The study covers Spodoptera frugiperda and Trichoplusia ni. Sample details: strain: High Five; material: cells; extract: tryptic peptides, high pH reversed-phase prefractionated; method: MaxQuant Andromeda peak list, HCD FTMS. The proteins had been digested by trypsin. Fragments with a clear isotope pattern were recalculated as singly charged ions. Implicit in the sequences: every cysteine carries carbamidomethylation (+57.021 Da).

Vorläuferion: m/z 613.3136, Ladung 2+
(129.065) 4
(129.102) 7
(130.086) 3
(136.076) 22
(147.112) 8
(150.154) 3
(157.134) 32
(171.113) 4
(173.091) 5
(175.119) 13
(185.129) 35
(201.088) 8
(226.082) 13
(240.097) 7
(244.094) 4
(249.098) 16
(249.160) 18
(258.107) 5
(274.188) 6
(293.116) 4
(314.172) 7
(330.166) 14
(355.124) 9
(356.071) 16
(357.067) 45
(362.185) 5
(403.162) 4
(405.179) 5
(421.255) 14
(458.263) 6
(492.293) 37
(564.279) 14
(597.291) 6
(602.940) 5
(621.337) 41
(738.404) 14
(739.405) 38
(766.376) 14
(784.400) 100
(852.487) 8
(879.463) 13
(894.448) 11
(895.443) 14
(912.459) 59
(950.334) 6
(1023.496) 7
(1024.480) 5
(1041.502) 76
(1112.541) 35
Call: LAEQYEAFVR (0.99)
PTMs: none; Chemical formula: C56H84N14O17; Mass error: -1.0 ppm; Intensity explained: 63%; Residues whose order the peaks leave open: none
Assigned peaks:
136.076,imm Y
157.134,a2
173.091,AE-CO internal
175.119,y1
185.129,b2
201.088,AE internal
240.097,EQ-H2O internal
258.107,EQ internal
274.188,y2
293.116,YE internal
314.172,b3
421.255,y3
492.293,y4
621.337,y5
784.400,y6
894.448,y7-H2O
912.459,y7
1023.496,y8-H2O
1024.480,y8-NH3
1041.502,y8
1112.541,y9